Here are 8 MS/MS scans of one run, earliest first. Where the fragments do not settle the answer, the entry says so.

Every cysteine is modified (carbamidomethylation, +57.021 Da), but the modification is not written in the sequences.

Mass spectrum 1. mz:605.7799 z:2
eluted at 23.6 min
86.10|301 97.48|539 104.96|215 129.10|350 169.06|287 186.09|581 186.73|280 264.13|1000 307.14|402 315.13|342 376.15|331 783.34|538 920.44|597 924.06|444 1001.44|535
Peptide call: GQEISQNFCK
Confidence: 90%
Precursor mass error: +0.4 ppm
Cleavages seen: 4 of 9
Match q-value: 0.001
Annotation: 307.14 (y2+); 783.34 (y6+); 186.09 (b2+); 315.13 (b3+); 129.10 (y1-H2O+); 169.06 (b2-NH3+); 86.10 (immonium L/I)

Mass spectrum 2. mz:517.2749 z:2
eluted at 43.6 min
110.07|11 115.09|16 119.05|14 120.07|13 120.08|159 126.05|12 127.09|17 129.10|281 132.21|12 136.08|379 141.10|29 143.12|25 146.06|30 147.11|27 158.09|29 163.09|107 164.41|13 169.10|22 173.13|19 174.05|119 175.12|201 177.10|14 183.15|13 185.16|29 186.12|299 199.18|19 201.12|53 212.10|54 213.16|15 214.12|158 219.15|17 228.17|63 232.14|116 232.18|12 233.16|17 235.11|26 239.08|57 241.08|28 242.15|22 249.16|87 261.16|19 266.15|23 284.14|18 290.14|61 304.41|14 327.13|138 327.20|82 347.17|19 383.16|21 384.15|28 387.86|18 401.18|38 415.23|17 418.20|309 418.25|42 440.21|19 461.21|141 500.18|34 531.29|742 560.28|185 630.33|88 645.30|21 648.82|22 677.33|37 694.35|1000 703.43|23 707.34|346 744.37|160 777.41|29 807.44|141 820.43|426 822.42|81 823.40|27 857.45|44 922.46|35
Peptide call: NVLFVGGDGR
Confidence: 99%
Precursor mass error: +0.0 ppm
Cleavages seen: 7 of 9
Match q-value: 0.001
Annotation: 175.12 (y1+); 232.14 (y2+); 347.17 (y3+); 461.21 (y5+); 560.28 (y6+); 707.34 (y7+); 820.43 (y8+); 214.12 (b2+); 327.20 (b3+); 158.09 (y1-NH3+); 186.12 (a2+); 120.08 (immonium F)

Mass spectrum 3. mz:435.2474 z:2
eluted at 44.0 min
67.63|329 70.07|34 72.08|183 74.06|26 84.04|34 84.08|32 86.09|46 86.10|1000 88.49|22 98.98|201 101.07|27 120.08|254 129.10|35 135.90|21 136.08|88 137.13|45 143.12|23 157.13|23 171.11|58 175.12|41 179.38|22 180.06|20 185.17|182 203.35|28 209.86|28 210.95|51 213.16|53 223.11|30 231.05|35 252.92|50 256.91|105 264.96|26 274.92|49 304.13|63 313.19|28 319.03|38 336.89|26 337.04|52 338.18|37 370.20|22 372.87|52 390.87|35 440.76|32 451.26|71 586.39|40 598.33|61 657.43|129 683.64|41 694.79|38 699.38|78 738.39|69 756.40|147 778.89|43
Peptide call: IGTFLYR
Confidence: 99%
Precursor mass error: -0.5 ppm
Cleavages seen: 6 of 6
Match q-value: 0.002
Annotation: 175.12 (y1+); 338.18 (y2+); 451.26 (y3+); 598.33 (y4+); 699.38 (y5+); 756.40 (y6+); 171.11 (b2+); 738.39 (y6-H2O+); 143.12 (a2+); 74.06 (immonium T); 86.10 (immonium L/I); 120.08 (immonium F); 136.08 (immonium Y)

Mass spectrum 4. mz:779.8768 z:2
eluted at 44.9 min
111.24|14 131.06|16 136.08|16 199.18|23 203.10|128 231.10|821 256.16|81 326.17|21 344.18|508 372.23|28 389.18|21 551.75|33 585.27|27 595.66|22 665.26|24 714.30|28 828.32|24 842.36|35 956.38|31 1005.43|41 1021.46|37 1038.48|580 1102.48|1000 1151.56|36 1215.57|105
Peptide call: TEIIPYQEM[Oxidation]YQK
Confidence: 99%
Precursor mass error: +0.4 ppm
Cleavages seen: 7 of 11
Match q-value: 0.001
Annotation: 585.27 (y4+); 714.30 (y5+); 842.36 (y6+); 1005.43 (y7+); 1102.48 (y8+); 551.75 (y8++); 1215.57 (y9+); 231.10 (b2+); 344.18 (b3+); 1038.48 (y8-CH4SO+); 326.17 (b3-H2O+); 203.10 (a2+); 389.18 (int PYQ); 665.26 (int PYQEM[Oxidation]); 828.32 (int PYQEM[Oxidation]Y); 136.08 (immonium Y)

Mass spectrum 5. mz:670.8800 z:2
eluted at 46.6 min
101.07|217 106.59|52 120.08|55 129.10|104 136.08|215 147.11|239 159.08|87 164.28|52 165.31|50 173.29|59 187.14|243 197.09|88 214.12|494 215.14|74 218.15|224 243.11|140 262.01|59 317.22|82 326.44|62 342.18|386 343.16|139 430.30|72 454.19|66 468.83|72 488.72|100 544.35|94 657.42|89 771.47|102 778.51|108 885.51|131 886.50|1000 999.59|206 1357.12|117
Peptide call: VNQILLNGNLDK
Confidence: 90%
Precursor mass error: -0.4 ppm
Cleavages seen: 4 of 11
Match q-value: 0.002
Annotation: 147.11 (y1+); 886.50 (y8+); 999.59 (y9+); 214.12 (b2+); 342.18 (b3+); 129.10 (y1-H2O+); 197.09 (b2-NH3+); 243.11 (int NQ); 343.16 (int NLD); 101.07 (immonium Q)

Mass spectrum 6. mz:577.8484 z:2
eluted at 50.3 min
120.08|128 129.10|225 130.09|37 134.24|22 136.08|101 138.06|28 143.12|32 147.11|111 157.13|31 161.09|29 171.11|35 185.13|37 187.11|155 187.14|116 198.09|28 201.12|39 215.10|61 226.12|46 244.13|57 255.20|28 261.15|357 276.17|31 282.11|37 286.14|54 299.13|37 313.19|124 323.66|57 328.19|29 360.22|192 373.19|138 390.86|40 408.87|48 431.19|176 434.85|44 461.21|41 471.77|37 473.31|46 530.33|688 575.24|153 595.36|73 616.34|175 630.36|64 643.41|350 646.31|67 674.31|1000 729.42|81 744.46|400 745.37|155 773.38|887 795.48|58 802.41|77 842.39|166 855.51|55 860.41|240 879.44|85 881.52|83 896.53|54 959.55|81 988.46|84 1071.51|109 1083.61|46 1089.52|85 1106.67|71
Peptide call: AIQILGGQIGGK
Confidence: 90%
Precursor mass error: +0.3 ppm
Cleavages seen: 6 of 11
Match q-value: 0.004
Annotation: 147.11 (y1+); 261.15 (y3+); 616.34 (y7+); 729.42 (y8+); 185.13 (b2+); 313.19 (b3+); 129.10 (y1-H2O+); 130.09 (y1-NH3+); 187.11 (y2-NH3+); 244.13 (y3-NH3+); 157.13 (a2+)

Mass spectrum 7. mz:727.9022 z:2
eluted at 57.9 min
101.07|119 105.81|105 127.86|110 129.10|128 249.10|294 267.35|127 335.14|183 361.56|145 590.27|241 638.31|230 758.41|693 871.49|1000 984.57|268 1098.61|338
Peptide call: LDQNLLNQEVLR
Confidence: 90%
Precursor mass error: +0.7 ppm
Cleavages seen: 4 of 11
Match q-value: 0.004
Annotation: 758.41 (y6+); 871.49 (y7+); 984.57 (y8+); 1098.61 (y9+); 101.07 (immonium Q)

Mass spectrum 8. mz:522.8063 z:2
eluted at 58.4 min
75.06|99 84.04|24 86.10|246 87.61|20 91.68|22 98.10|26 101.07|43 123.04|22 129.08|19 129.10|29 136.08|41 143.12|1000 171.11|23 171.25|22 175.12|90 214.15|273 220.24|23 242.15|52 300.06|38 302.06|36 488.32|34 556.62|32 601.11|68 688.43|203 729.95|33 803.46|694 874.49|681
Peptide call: QLDISTVLR
Confidence: 50%
Alternative assignments: QLDISTVIR (50%)
Mass alone cannot separate the I and L versions.
Annotation (top candidate): 175.12 (y1+); 488.32 (y4+); 688.43 (y6+); 803.46 (y7+); 242.15 (b2+); 101.07 (a1+); 214.15 (a2+); 84.04 (immonium Q-NH3); 86.10 (immonium L/I)

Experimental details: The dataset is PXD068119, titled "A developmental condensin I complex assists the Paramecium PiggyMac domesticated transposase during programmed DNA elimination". The sample was sourced from Paramecium tetraurelia. The study asks how the Paramecium PiggyMac (Pgm) domesticated transposase and its PgmL partners are targeted during programmed DNA elimination. Proximity labelling proteomes of Pgm and PgmL4a revealed condensin I subunits, and immunoprecipitations of a developmental condensin tested its physical links to the cleavage machinery. Protein digestion was performed with trypsin. MS/MS acquired on timsTOF Pro 2.